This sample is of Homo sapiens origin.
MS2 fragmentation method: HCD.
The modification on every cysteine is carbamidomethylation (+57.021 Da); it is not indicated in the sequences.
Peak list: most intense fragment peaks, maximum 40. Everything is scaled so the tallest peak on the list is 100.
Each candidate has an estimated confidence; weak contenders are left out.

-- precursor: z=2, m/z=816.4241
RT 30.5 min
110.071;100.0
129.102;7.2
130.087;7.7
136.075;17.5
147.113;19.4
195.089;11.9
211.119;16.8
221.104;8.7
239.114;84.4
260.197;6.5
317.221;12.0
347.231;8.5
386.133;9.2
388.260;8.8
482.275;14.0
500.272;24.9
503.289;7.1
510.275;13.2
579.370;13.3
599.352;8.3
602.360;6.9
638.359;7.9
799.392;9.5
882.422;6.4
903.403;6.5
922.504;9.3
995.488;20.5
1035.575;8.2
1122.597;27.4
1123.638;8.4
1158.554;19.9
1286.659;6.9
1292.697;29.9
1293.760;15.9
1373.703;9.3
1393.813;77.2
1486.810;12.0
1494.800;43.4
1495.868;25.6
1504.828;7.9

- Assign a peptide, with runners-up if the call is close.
  HTTGLSLNNDRLYK (99%)

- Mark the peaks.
  110.071 H immonium, 129.102 y1-H2O, 130.087 y1-NH3, 136.075 Y immonium, 147.113 y1, 211.119 a2, 221.104 b2-H2O, 239.114 b2, 482.275 a5, 510.275 b5, 579.370 y4, 1035.575 y8, 1122.597 y9, 1292.697 y11, 1494.800 y13